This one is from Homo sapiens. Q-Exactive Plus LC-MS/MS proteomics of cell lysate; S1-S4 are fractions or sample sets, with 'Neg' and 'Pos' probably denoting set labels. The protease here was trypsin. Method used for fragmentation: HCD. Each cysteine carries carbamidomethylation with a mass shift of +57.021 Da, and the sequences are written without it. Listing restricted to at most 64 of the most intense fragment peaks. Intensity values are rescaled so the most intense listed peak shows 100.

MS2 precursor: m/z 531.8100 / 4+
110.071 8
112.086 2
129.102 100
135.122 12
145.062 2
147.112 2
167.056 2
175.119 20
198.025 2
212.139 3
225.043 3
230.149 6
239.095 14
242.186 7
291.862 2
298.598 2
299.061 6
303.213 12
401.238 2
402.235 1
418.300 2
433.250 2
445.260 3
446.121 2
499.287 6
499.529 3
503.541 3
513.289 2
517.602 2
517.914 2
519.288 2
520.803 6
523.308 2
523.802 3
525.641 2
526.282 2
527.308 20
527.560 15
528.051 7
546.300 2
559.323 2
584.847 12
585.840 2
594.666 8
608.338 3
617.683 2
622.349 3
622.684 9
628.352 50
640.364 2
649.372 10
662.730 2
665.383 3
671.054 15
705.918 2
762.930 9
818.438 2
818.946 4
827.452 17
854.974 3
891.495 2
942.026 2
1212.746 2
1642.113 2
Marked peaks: y_1 +R = 175.119, y_2 +K = 303.213, y_8^2 = 520.803, y_9^2 +K = 584.847, y_10^2 +E = 649.372, y_10^3 = 433.250, y_11^2 +L = 705.918, y_12^2 +N = 762.930, y_13^2 +E = 827.452, y_14^2 +K = 891.495, y_14^3 = 594.666, y_15^2 +T = 942.026, y_15^3 = 628.352, y_16^3 +K = 671.054, y_16^4 = 503.541, b_2 +LK = 242.186, b_13^3 = 527.308, y_10-18^2 = 640.364, y_13-18^2 = 818.438, y_13-17^2 = 818.946, p-17^4 = 527.560, internal-KT-18 = 212.139, internal-KT = 230.149, internal-KTRH = 523.308, H immonium = 110.071, R-17 immonium = 112.086
Ranking:
#1 LKTKENLEKTRHTLEKR (0.99)
Molecular formula: C91H162N30O28 | Precursor mass error: -3.1 ppm | Explained intensity: 52% | Bond coverage: 12 of 16 | Source protein: Caveolae-associated protein 1 (CAVIN1, Q6NZI2) | Protein positions: 257-273 | Protein's organism: Homo sapiens | Precursor neutral mass: 2123.211 Da